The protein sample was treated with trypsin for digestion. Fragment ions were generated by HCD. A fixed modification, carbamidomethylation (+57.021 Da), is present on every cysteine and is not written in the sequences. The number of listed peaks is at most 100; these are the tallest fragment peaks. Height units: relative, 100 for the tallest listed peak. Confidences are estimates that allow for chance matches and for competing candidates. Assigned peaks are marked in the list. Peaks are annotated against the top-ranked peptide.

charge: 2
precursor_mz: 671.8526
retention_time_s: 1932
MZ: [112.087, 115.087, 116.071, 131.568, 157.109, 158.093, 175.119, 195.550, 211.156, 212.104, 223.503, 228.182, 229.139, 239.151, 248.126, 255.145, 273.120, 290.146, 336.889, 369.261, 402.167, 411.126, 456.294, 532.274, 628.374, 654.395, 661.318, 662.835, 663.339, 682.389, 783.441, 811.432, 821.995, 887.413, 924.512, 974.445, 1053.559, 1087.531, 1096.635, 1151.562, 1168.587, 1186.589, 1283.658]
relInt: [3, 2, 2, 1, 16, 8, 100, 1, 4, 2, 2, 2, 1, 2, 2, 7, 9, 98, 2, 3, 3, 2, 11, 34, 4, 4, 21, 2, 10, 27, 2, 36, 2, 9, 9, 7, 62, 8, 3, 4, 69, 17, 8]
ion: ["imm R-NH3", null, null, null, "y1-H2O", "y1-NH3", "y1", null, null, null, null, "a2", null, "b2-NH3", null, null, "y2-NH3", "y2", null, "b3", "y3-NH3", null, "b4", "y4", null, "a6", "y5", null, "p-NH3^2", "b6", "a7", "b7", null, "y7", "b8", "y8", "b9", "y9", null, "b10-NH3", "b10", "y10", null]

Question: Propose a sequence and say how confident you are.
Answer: RVLSPEELEDR
Confidence: 99%

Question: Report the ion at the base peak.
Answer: m/z 175.119, ion y1, the last residue (R), charge 1+.